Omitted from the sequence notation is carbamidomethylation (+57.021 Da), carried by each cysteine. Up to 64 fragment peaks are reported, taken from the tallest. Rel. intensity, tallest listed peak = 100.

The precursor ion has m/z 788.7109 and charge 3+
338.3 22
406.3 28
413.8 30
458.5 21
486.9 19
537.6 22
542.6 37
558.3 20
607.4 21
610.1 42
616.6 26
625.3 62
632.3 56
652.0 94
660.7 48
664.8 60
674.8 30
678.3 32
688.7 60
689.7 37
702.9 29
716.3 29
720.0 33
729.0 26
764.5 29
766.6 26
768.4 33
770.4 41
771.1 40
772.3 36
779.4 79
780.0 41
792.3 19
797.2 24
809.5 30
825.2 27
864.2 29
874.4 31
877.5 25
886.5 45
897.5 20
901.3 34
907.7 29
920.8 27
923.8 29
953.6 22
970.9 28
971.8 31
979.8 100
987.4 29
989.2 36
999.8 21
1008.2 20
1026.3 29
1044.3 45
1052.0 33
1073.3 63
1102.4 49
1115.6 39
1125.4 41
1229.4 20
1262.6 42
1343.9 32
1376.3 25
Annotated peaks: 406.3 (y4), 987.4 (y9), 1044.3 (y10 +G), 558.3 (y11++ +A), 1262.6 (y12 +F), 688.7 (y13++ +I), 1102.4 (b10), 625.3 (b11++ +F), 660.7 (b12++ +A), 979.8 (b18++), 1008.2 (b19++ +G), 1052.0 (b20++ +S), 1026.3 (y10-H2O), 970.9 (b18-H2O++)
First choice: YRQNGTGLVIFAGDDYGMGSSR 90%
Mods: none | Precursor error: +6.1 ppm | Matched intensity: 26% | Backbone bonds with an ion: 8 of 21 | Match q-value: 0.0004 | Species: Trichococcus patagoniensis

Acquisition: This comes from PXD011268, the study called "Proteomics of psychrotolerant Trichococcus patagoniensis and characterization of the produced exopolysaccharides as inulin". The sample derives from Trichococcus patagoniensis. Sample details: strain: DSM 18806T; material: cells; treatment: growth at 30 °C; extract: French press lysate, in-gel tryptic digest; fraction: gel slice a. Proteolysis was carried out with trypsin. The mass spectrometer used was LTQ Orbitrap, with CID as the fragmentation method. Fragment masses are of low resolution, good to about 0.5 m/z.